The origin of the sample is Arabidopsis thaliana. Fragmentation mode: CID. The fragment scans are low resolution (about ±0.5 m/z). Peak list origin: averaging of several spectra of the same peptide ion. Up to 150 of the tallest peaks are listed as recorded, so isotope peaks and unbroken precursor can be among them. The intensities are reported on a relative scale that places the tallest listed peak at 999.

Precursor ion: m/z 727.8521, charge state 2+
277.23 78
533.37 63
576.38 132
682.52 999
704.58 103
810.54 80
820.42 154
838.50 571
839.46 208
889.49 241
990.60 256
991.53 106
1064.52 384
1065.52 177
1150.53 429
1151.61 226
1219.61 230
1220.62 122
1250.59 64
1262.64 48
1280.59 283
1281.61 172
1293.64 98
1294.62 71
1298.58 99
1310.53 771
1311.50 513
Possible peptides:
- [iTRAQ4plex]-C[Carbamidomethyl]C[Carbamidomethyl]TK[iTRAQ4plex]PESER 99%
Mods: an iTRAQ 4-plex tag on the N-terminus, carbamidomethylation on C1, carbamidomethylation on C2 and an iTRAQ 4-plex tag on K4 | Chemical formula: C52[13C]6H99N17[15N]2O20S2 | Monoisotopic mass: 1453.6897 Da
Assigned peaks:
889.49  y6
990.60  y7 +T
1150.53  y8 +C[Carbamidomethyl]
838.50  b4
1064.52  b6 +PE
1280.59  b8 +SE
820.42  b4-H2O
1262.64  b8-H2O
277.23  a1
810.54  a4
839.46  b4 isotope
991.53  y7 isotope
1065.52  b6 isotope
1281.61  b8 isotope